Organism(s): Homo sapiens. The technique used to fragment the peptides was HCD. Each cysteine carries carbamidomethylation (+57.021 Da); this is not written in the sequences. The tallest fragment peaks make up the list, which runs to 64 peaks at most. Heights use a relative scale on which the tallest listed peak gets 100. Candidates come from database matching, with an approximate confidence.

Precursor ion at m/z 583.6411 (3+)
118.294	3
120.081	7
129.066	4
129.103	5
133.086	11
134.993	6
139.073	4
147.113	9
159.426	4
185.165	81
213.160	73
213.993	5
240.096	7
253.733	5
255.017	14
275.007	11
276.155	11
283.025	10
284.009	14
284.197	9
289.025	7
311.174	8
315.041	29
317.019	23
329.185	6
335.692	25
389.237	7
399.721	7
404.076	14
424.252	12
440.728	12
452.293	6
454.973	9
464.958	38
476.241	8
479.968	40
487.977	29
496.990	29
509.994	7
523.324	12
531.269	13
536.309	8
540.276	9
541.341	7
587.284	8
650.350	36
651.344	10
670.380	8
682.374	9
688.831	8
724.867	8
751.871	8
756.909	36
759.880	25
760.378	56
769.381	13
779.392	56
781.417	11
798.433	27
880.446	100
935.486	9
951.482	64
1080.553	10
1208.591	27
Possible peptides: {"VLAASVEQATENFLEK": "99%"}
Formula: C77H125N19O27; Error: +1.3 ppm; Intensity explained: 59%; Precursor neutral mass: 1747.901 Da
What each peak is:
| m/z | ion |
|---|---|
| 120.081 | F immonium |
| 129.103 | y1-H2O |
| 147.113 | y1 |
| 185.165 | a2 |
| 213.160 | b2 |
| 276.155 | y2 |
| 284.197 | b3 |
| 329.185 | internal AASV |
| 389.237 | y3 |
| 424.252 | b5-H2O |
| 440.728 | y7 2+ |
| 476.241 | y8 2+ |
| 523.324 | b6-H2O |
| 531.269 | y9-H2O 2+ |
| 536.309 | y4 |
| 540.276 | y9 2+ |
| 541.341 | b6 |
| 650.350 | y5 |
| 670.380 | b7 |
| 688.831 | y12-H2O 2+ |
| 759.880 | y14-H2O 2+ |
| 760.378 | y14-NH3 2+ |
| 779.392 | y6 |
| 781.417 | b8-NH3 |
| 798.433 | b8 |
| 880.446 | y7 |
| 951.482 | y8 |
| 1208.591 | y10 |